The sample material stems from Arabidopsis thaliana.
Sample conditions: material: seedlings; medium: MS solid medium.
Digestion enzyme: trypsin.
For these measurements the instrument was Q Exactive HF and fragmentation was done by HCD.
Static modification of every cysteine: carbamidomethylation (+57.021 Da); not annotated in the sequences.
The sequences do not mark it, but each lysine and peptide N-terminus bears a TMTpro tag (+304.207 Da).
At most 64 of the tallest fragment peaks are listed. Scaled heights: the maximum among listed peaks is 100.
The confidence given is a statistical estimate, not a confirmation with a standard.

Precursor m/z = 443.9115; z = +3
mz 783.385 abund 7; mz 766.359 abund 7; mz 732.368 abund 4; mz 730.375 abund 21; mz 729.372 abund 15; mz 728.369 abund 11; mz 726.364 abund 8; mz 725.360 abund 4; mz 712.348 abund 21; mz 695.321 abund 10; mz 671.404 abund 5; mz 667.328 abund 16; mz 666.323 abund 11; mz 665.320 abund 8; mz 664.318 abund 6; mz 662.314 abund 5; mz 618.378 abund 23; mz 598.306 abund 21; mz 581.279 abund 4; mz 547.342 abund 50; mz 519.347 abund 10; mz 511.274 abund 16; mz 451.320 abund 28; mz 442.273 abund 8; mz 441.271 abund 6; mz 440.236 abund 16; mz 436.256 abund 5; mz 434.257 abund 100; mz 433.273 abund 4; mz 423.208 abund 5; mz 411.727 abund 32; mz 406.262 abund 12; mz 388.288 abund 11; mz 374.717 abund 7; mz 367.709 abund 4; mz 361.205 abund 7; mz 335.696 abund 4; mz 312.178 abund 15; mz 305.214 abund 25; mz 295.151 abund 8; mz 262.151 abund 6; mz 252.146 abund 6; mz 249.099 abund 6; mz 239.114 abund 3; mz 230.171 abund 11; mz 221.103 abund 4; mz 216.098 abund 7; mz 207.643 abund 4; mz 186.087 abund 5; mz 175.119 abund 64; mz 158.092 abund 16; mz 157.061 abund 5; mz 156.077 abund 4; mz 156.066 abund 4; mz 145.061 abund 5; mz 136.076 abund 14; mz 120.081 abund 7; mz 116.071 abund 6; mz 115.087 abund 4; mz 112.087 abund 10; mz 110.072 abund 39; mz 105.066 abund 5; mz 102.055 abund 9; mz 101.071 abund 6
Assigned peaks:
175.12	y(1)
312.18	y(2)
440.24	y(3)
511.27	y(4)
598.31	y(5)
712.35	y(6)
783.39	y(7)
434.26	b(1)
547.34	b(2)
618.38	b(3)
158.09	y(1)-17
295.15	y(2)-17
423.21	y(3)-17
581.28	y(5)-17
695.32	y(6)-17
766.36	y(7)-17
406.26	a(1)
519.35	a(2)
186.09	internal-AN
101.07	imm(Q)
102.06	imm(E)
110.07	imm(H)
112.09	imm(R-17)
305.21	whole tag
Top hit: EIANSAQHR
ID confidence: 0.99
PTMs: only the fixed ones
Formula: C49[13C]7H93N17[15N]2O18
Precursor mass error: +0.4 ppm
Cleavages seen: 8 of 8
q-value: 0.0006